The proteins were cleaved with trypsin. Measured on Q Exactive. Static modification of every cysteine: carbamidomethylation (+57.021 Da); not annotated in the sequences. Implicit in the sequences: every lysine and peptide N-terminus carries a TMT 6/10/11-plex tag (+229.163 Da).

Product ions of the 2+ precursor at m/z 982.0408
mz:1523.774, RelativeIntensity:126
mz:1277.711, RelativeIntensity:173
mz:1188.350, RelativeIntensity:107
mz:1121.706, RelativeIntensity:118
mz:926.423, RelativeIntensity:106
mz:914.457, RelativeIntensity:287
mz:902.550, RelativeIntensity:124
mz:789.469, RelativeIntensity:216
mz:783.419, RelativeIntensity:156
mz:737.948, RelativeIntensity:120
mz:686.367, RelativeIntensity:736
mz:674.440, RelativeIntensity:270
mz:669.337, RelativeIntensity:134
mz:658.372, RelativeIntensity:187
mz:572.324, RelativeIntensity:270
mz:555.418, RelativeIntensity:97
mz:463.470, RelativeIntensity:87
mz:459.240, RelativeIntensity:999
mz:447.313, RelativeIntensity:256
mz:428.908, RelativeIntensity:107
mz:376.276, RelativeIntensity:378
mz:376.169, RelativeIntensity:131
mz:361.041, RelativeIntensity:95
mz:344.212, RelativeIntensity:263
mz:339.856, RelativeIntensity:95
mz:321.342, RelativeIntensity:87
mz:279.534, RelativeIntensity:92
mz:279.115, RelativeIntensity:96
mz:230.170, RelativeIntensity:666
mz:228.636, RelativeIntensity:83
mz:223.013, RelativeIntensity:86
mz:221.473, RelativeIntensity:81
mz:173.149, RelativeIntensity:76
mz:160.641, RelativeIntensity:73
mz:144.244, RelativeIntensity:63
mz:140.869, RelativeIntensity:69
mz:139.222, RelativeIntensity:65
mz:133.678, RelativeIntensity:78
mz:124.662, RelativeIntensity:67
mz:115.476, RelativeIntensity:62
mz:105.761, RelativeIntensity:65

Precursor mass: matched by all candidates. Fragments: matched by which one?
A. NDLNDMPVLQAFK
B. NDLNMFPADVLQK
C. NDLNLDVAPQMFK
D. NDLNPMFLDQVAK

Answer: D, NDLNPMFLDQVAK. Matched ions (b and y): 6 for A, 7 for B, 6 for C and 12 for D.

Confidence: confident
Assigned peaks: 230.170 intact tag, 279.115 int(MF), 344.212 b1, 376.169 int(PMF), 376.276 y1, 447.313 y2, 459.240 b2, 572.324 b3, 658.372 a4, 669.337 b4-NH3, 674.440 y4, 686.367 b4, 783.419 b5, 789.469 y5, 902.550 y6, 914.457 b6, 1277.711 y9